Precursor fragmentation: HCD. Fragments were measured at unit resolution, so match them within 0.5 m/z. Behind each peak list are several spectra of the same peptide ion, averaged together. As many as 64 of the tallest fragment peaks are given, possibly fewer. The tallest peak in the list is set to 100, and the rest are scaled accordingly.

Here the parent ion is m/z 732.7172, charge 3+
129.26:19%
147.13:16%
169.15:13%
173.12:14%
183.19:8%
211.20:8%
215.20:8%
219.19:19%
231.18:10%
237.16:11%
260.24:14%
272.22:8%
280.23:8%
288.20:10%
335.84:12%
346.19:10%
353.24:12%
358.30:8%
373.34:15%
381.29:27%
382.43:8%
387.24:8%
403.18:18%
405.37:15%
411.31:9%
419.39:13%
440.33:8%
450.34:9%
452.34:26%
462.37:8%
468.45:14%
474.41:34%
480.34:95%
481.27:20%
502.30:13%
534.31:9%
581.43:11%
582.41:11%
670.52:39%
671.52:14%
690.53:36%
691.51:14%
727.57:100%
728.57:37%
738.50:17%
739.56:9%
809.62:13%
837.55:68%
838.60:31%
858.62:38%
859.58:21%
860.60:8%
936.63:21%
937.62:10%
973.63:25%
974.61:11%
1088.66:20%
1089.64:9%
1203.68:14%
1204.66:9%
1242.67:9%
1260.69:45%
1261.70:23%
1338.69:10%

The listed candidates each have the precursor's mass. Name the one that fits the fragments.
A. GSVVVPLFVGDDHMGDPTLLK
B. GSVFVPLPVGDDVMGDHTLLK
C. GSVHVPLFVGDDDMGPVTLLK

Option: C; peptide: GSVHVPLFVGDDDMGPVTLLK. Looking at matched b and y ions, we get 5 for A, 4 for B and 21 for C.

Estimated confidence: very strong, 99%
Annotated peaks: y1 147.13; y2 260.24; y3 373.34; y4 474.41; y6 670.52; y6 2+ 335.84; y7 727.57; y8 858.62; y9 973.63; y10 1088.66; y11 1203.68; y12 1260.69; b4 381.29; b5 480.34; b7 690.53; b8 837.55; b8 2+ 419.39; b9 936.63; b13 1338.69; y1-H2O 129.26; y12-H2O 1242.67; b5-H2O 462.37; a4 353.24; a5 452.34; b4 isotope 382.43; b5 isotope 481.27; y6 isotope 671.52; b7 isotope 691.51; y7 isotope 728.57; b8 isotope 838.60; y8 isotope 859.58; b9 isotope 937.62; y9 isotope 974.61; y10 isotope 1089.64; y11 isotope 1204.66; y12 isotope 1261.70